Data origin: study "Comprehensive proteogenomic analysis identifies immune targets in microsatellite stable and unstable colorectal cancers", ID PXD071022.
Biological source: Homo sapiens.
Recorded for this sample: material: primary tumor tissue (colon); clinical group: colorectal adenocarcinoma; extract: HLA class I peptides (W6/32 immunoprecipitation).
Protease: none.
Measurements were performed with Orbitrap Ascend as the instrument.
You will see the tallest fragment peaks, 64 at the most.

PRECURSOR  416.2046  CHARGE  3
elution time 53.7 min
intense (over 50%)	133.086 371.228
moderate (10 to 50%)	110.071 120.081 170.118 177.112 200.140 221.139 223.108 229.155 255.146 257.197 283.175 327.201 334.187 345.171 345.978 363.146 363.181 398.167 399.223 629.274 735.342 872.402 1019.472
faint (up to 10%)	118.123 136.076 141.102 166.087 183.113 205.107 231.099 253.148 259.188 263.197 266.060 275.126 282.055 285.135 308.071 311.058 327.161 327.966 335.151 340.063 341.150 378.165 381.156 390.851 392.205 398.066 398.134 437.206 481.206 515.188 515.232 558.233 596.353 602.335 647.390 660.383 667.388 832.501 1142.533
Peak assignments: 255.146 -> y2 | 392.205 -> y3 | 253.148 -> y4 2+ | 735.342 -> y6 | 872.402 -> y7 | 1019.472 -> y8 | 363.146 -> b6-NH3 2+ | 200.140 -> a2 | 481.206 -> internal-HDDI | 515.188 -> internal-FHDD | 110.071 -> imm. H | 120.081 -> imm. F
Interpretation: NLFHDDIHHV - very high, 99%
Formula: C56H79N17O16 | Precursor error: +2.3 ppm | Share of listed intensity explained: 23% | Bonds covered: 6 of 9 | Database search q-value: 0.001 | Taxon: Homo sapiens